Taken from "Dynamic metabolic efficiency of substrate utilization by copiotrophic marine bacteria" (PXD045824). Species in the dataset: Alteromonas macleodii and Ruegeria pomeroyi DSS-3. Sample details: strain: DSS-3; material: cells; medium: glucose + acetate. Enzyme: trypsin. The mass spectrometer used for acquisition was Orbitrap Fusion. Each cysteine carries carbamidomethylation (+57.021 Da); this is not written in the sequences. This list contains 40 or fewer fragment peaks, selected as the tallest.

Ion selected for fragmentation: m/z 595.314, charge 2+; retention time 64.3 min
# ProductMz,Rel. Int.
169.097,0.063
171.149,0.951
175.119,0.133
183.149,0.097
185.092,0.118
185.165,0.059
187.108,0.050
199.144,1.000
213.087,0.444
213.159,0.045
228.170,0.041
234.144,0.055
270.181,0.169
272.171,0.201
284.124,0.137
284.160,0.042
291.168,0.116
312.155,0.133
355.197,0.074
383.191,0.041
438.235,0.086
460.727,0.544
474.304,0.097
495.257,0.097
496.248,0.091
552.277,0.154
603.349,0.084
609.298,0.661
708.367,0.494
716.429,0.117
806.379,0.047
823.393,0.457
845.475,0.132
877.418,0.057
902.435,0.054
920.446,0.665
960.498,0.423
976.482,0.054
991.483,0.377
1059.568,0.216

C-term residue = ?
K = lysine.

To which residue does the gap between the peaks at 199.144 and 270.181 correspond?
Peak-to-peak difference 71.037; matches alanine (A), residue mass 71.037.

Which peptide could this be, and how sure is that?
VVAPDVGGGFGSK
Confidence: 0.99

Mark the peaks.
y2 +SK (234.144), y3 +G (291.168), y4 +F (438.235), y5 +G (495.257), y6 +G (552.277), y7 +G (609.298), y8 +V (708.367), y9 +D (823.393), y10 +P (920.446), y10^2+ (460.727), y11 +A (991.483), y11^2+ (496.248), b2 +VV (199.144), b3 +A (270.181), y10-H2O (902.435), a2 (171.149), int AP (169.097), int PD-CO (185.092), int PD (213.087), int APD (284.124), int PDV (312.155), int VAPD (383.191)
Probable co-eluting peptide: KVDELELSVR, 2+, precursor 594.33. Ions: y1 (175.119), b2 (228.170), y4 (474.304), y5 (603.349), y6 (716.429), y7 (845.475), y8 (960.498), y9 (1059.568)